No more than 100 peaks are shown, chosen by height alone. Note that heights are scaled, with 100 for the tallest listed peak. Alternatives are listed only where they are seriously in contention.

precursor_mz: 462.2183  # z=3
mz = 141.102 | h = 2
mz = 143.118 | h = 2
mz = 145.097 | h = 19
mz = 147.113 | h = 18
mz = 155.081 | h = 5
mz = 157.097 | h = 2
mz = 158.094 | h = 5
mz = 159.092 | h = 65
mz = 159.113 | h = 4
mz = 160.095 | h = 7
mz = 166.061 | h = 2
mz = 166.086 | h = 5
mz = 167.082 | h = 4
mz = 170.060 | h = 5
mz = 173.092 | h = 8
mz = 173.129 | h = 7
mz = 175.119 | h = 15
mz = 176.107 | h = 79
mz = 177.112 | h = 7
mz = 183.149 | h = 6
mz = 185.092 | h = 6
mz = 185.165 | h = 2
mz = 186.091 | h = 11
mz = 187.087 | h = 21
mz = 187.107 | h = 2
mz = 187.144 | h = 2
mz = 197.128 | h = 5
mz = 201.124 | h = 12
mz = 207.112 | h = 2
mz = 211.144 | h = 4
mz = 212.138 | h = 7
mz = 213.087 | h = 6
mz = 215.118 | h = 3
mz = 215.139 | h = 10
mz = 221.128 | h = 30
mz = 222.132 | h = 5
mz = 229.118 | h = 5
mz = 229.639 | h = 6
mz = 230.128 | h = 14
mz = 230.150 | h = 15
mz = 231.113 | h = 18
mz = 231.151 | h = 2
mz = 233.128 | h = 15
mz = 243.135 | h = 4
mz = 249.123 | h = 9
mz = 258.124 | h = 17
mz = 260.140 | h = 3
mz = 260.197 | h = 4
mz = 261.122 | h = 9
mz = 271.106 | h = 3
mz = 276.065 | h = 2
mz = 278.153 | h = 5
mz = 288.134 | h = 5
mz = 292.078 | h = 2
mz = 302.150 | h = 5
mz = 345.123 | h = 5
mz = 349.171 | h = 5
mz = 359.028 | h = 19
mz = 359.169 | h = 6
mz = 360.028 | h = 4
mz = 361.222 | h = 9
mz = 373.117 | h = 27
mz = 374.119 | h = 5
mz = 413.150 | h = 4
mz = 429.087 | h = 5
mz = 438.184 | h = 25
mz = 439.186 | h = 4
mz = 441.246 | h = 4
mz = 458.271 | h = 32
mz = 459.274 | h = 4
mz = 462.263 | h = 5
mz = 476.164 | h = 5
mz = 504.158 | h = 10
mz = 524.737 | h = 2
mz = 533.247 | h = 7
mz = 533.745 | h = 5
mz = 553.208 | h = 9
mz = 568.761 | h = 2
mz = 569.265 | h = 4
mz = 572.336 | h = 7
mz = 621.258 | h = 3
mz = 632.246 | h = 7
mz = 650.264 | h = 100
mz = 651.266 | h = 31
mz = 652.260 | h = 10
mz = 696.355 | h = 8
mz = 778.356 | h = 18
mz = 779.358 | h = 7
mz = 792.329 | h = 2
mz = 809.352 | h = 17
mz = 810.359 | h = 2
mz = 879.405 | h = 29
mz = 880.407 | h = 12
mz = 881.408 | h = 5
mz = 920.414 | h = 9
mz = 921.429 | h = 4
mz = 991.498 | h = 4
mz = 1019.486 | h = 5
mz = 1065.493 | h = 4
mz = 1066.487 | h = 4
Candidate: FTAWTKPDC(cam)MK
Reliability: very high
Error: +1.1 ppm | Share of listed intensity explained: 48% | Backbone bonds with an ion: 9 of 10 | Source protein: Serpin B8 (SERPINB9, A0A9L0RGU0) | Protein positions: 257-267 | Organism: Equus caballus | Order not shown by the fragments: F1-T2
Annotation:
mz,ion
147.113,y1+
278.153,y2+
438.184,y3+
553.208,y4+
650.264,y5+
778.356,y6+
879.405,y7+
1065.493,y8+
533.247,y8++
568.761,y9++
249.123,b2+
260.140,y2-H2O+
261.122,y2-NH3+
632.246,y5-H2O+
524.737,y8-NH3++
231.113,b2-H2O+
302.150,b3-H2O+
221.128,a2+
359.169,int. TAW
373.117,int. PDC(cam)
504.158,int. PDC(cam)M
159.092,imm W
160.095,imm W 13C
222.132,a2+ 13C
374.119,int. PDC(cam) 13C
439.186,y3+ 13C
533.745,y8++ 13C
651.266,y5+ 13C
779.358,y6+ 13C
880.407,y7+ 13C
881.408,y7+ 13C2
1066.487,y8+ 13C

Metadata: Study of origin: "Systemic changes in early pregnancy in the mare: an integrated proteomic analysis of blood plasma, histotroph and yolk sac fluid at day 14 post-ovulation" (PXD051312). The sample was taken from Equus caballus. The peptides come from proteins digested with trypsin. MS/MS fragmentation: HCD.